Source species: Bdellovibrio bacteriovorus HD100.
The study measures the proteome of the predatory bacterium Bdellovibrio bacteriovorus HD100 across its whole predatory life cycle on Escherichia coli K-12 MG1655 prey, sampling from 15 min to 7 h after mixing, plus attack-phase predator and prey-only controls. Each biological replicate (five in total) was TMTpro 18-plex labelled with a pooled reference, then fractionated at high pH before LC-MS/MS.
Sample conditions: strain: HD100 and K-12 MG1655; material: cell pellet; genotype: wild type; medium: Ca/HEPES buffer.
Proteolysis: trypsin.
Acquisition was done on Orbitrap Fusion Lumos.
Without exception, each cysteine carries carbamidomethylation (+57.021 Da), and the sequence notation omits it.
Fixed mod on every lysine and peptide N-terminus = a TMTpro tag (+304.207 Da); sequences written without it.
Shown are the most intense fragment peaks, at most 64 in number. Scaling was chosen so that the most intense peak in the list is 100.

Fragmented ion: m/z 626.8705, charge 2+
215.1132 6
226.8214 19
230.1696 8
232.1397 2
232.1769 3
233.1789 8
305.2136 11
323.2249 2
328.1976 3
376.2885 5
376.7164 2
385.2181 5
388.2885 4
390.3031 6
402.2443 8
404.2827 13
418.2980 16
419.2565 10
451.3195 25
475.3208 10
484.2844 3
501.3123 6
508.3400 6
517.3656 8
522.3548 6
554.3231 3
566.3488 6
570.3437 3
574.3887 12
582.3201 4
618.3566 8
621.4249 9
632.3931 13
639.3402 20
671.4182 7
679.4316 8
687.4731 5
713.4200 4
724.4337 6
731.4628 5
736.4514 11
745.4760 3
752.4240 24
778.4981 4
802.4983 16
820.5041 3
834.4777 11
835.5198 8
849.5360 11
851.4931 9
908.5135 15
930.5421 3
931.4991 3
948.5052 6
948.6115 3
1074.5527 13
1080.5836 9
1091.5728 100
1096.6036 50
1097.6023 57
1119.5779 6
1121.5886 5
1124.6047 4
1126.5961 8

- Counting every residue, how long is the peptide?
  Residues: 9.

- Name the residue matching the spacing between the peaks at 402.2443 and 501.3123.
  The step is 99.0680; valine (V) has residue mass 99.0684 and matches it.

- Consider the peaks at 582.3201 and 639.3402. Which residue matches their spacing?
  With a residue mass of 57.0215, glycine (G) matches the gap of 57.0201.

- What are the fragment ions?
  {"752.42": "b4", "639.34": "b3", "908.51": "b6", "834.48": "y8", "305.21": "intact tag", "419.26": "b1", "851.49": "b5", "618.36": "p-NH3(2+)", "402.24": "y4", "671.42": "y7", "215.11": "y2-NH3", "501.31": "y5", "724.43": "a4", "385.22": "y4-NH3", "582.32": "b2", "554.32": "a2", "484.28": "y5-NH3", "328.20": "y3-NH3", "232.14": "y2"}

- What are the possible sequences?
  NYGIVGLGR (0.99)

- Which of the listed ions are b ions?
  b1, b2, b3, b4, b5 and b6.

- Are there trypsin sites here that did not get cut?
  There are none.